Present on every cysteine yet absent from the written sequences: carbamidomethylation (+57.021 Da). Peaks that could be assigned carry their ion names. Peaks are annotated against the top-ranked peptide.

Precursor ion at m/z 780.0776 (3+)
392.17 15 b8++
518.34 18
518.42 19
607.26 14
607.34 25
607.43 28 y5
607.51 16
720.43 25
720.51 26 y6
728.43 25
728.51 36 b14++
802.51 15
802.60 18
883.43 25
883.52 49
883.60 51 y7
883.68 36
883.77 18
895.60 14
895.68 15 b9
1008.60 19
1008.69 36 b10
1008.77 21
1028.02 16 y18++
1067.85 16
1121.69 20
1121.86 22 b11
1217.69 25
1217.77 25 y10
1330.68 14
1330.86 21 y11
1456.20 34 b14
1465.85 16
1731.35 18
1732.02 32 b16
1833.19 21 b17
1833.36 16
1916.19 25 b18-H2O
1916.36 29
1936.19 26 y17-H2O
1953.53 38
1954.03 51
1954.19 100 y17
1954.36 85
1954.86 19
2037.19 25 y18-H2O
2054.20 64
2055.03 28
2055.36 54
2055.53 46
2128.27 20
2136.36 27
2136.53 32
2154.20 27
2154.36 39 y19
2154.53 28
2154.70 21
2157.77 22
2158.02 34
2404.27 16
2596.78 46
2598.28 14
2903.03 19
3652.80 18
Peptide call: AIVTPGQDIILGNYYLTTEEK
Estimated probability: 0.99
Alternative assignments: -
Modifications: none | Theoretical neutral mass: 2337.2104 Da | Mass error: +0.2 ppm | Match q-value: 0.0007 | Protein match: DNA-directed RNA polymerase subunit beta' (rpoC, Q6MRX5) | Neutral mass: 2337.211 Da

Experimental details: The study's record names Mycoplasmoides genitalium G37 and Mycoplasma mycoides subsp. capri str. GM12. Sample details: strain: JCVI-Syn3A; material: membrane-enriched cell fraction; genotype: synthetic minimal genome; medium: SP4 medium with 3 mg/mL maltose; time: stationary phase; extract: trypsin/Lys-C digest, C18 cleanup. The protease here was trypsin. Measured on LTQ Orbitrap Velos Pro. The fragment scans are low resolution (about ±0.5 m/z).